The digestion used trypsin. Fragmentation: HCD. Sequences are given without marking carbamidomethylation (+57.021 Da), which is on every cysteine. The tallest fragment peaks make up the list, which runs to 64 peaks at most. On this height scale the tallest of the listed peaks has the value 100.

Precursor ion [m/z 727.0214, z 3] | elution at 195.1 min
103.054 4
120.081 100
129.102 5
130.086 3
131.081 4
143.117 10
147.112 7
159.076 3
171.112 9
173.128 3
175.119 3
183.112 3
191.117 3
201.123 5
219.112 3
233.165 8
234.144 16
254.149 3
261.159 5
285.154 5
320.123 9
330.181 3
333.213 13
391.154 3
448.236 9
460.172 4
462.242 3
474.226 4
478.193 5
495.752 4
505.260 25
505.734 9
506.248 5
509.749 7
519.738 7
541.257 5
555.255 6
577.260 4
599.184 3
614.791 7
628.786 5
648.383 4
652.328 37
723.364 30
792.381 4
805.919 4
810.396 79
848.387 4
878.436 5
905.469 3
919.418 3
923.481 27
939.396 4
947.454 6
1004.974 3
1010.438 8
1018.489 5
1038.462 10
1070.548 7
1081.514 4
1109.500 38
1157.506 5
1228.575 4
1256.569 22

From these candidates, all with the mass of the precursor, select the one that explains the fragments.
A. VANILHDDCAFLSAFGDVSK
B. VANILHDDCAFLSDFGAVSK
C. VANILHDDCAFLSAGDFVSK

Choice A, VANILHDDCAFLSAFGDVSK. Number of matched b and y ions: 22 for A, 19 for B and 20 for C.

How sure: confident
Fragment matches: 120.08 (immonium F), 129.10 (y1-18), 130.09 (y1-17), 131.08 (SA-28 internal), 143.12 (a2), 147.11 (y1), 159.08 (SA internal), 171.11 (b2), 173.13 (LS-28 internal), 183.11 (LS-18 internal), 191.12 (AF-28 internal), 201.12 (LS internal), 219.11 (AF internal), 233.17 (FL-28 internal), 234.14 (y2), 261.16 (FL internal), 285.15 (b3), 320.12 (FGD internal), 333.21 (y3), 448.24 (y4), 462.24 (y9^2), 505.26 (y5), 519.74 (b9^2), 555.26 (b10^2), 628.79 (b11^2), 648.38 (b6), 652.33 (y6), 723.36 (y7), 792.38 (y8-18), 810.40 (y8), 878.44 (b8), 905.47 (y9-18), 923.48 (y9), 1004.97 (y18^2), 1038.46 (b9), 1070.55 (y10), 1109.50 (b10), 1228.58 (a11), 1256.57 (b11)